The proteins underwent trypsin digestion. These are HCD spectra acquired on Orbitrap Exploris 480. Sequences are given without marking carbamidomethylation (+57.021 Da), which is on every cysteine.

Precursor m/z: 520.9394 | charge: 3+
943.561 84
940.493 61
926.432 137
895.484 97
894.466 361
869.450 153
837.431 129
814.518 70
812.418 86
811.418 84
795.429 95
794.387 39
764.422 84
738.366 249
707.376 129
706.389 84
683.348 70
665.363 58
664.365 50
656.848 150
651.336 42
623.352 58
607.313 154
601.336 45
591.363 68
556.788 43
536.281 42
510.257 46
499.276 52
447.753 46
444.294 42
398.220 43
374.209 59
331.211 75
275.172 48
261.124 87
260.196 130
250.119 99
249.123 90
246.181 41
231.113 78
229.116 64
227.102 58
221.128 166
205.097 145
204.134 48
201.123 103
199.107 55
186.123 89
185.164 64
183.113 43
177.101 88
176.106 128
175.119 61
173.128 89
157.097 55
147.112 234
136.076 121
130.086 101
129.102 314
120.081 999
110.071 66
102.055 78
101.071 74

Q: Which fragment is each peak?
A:
- 120.081: immonium F
- 136.076: immonium Y
- 175.119: y1
- 221.128: a2
- 231.113: b2-H2O
- 249.123: b2
- 331.211: y3
- 444.294: y4
- 499.276: y8^2
- 556.788: y9^2
- 591.363: y5
- 607.313: y10^2
- 656.848: y11^2
- 706.389: y6
- 707.376: y12^2
- 869.450: y7

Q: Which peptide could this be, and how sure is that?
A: FTVTDKYDFLGVR 99%

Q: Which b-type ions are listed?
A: b2.

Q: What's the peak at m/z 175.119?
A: The m/z 175.119 peak is y1, meaning the last residue (R), charge 1+.

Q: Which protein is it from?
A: Alpha-2-macroglobulin (DWZ32_09910, A0AB37MBP1, Bacteroides intestinalis), residues 1284 to 1296; number of other genes with the same peptide: 1.

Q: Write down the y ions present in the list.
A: y1, y3, y4, y5, y6, y7, y8, y9, y10, y11 and y12.